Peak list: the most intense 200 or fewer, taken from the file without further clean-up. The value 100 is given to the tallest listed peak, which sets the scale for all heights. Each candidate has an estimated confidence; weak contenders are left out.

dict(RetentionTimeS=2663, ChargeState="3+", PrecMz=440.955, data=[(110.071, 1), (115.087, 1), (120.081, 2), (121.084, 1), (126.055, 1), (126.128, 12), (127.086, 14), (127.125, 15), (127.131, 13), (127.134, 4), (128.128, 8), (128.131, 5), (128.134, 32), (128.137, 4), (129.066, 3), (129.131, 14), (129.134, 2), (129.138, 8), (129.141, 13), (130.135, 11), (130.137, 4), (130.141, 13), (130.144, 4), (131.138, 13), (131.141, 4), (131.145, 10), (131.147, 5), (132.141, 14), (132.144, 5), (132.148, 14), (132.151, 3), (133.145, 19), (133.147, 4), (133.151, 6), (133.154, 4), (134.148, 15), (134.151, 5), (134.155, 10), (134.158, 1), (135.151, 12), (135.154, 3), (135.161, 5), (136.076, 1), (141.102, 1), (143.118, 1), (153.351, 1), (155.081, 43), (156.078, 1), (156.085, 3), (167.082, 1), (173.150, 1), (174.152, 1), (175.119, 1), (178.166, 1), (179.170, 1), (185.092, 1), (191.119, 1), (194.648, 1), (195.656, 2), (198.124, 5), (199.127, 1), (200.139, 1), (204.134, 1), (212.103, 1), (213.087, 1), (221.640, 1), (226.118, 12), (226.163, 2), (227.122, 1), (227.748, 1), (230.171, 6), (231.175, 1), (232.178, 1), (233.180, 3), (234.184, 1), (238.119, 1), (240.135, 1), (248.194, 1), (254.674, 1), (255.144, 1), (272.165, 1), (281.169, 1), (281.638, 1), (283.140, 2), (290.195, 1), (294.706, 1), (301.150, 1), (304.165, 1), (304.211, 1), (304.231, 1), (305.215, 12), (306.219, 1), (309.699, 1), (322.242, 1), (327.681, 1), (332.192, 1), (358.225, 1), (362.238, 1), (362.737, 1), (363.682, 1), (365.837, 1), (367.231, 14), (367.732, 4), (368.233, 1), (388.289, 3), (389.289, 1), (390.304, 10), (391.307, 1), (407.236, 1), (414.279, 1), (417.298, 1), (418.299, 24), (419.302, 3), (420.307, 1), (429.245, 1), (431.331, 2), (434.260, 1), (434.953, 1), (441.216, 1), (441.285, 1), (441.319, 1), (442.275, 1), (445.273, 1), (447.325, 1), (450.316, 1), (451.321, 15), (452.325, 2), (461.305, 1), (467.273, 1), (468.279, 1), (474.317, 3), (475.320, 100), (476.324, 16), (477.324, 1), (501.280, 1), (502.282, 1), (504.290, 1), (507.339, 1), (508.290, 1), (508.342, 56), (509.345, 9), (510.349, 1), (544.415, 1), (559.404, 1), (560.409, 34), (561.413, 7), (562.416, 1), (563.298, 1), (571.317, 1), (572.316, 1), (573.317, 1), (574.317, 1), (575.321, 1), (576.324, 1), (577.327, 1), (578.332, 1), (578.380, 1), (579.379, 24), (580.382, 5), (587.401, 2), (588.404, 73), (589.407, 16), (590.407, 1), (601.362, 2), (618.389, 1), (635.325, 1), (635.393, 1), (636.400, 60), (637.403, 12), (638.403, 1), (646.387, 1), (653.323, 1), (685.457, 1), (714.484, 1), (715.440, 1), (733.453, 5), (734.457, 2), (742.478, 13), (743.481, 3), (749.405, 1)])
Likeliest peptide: [TMTpro]-IGLPGAGK[TMTpro]
Estimated probability: 95%
Mods: a TMTpro tag on the N-terminus and a TMTpro tag on K8 | Elemental formula: C48[13C]14H107N11[15N]4O15 | Intensity explained: 92% | Observed mass: 1319.843 Da | Order not shown by the fragments: none
Fragment annotation:
- y1, 451.321
- y1^2, 226.163
- y2, 508.342
- y2^2, 254.674
- y3, 579.379
- y3^2, 290.195
- y4, 636.400
- y5, 733.453
- y5^2, 367.231
- b1, 418.299
- b2, 475.320
- b3, 588.404
- b4, 685.457
- b5, 742.478
- y4-H2O, 618.389
- a1, 390.304
- a2, 447.325
- a3, 560.409
- a5, 714.484
- precursor-H2O^3, 434.953
- PG-CO internal, 127.086
- GA internal, 129.066
- PG internal, 155.081
- PGA internal, 226.118
- PGAG internal, 283.140
- cleaved tag, 305.215
- reporter, 126.128
- reporter, 127.125
- reporter, 127.131
- reporter, 127.134
- reporter, 128.128
- reporter, 128.131
- reporter, 128.134
- reporter, 128.137
- reporter, 129.131
- reporter, 129.134
- reporter, 129.138
- reporter, 129.141
- reporter, 130.135
- reporter, 130.137
- reporter, 130.141
- reporter, 130.144
- reporter, 131.138
- reporter, 131.141
- reporter, 131.145
- reporter, 131.147
- reporter, 132.141
- reporter, 132.144
- reporter, 132.148
- reporter, 132.151
- reporter, 133.145
- reporter, 133.147
- reporter, 133.151
- reporter, 133.154
- reporter, 134.148
- reporter, 134.151
- reporter, 134.155
- reporter, 134.158
- reporter, 135.151
- reporter, 135.154
- reporter, 135.161
- PG internal 13C, 156.085
- PGA internal 13C, 227.122
- cleaved tag 13C, 306.219
- y5^2 13C, 367.732
- y5^2 13C2, 368.233
- a1 13C, 391.307
- b1 13C, 419.302
- b1 13C2, 420.307
- y1 13C, 452.325
- b2 13C, 476.324
- b2 13C2, 477.324
- y2 13C, 509.345
- y2 13C2, 510.349
- a3 13C, 561.413
- a3 13C2, 562.416
- y3 13C, 580.382
- b3 13C, 589.407
- b3 13C2, 590.407
- y4 13C, 637.403
- y4 13C2, 638.403
- y5 13C, 734.457
- b5 13C, 743.481

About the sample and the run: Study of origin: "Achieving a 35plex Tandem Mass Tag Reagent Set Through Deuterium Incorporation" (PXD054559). The sample derives from Homo sapiens. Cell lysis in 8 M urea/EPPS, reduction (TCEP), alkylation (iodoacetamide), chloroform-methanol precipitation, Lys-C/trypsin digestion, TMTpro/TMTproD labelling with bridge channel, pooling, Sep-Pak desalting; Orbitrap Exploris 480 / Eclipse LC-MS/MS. Conditions of this sample: material: cells. Protein digestion was performed with trypsin. Frag. method: HCD.